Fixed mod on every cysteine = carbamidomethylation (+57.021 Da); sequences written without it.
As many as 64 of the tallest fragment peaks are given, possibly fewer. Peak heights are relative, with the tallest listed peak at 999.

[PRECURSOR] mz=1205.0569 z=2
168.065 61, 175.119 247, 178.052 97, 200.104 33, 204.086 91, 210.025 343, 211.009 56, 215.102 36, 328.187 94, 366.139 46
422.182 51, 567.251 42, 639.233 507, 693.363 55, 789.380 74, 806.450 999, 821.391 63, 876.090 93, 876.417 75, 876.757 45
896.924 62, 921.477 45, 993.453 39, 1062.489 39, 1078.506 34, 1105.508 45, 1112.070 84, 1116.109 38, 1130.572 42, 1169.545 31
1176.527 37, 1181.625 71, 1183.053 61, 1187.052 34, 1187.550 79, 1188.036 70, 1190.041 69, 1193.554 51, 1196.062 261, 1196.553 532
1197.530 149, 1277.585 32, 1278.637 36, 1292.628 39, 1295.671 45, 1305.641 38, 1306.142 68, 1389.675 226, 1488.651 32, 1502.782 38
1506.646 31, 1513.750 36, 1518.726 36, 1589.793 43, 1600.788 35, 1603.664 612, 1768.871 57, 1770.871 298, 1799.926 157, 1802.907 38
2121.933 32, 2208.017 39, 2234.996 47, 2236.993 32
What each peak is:
y1	175.119
y6	693.363
y7	806.450
y8	921.477
y10	1181.625
y11	1295.671
y13	1513.750
y14	1600.788
y16	1770.871
y20++	1105.508
y21++	1169.545
b2	200.104
b6	639.233
b14	1488.651
b15	1603.664
b20	2121.933
b21	2234.996
y11-NH3	1278.637
p-H2O++	1196.062
p-NH3++	1196.553
Call: AQSSQDAVSSMNLFDLGGQYLR plus a sodium ion in place of a proton (+21.982 Da), site not determined (90%)
Observed mass: 2408.099 Da

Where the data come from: Organisms in this study: Homo sapiens and Mus musculus. The enzyme used for digestion was trypsin. Acquisition was done on Q Exactive.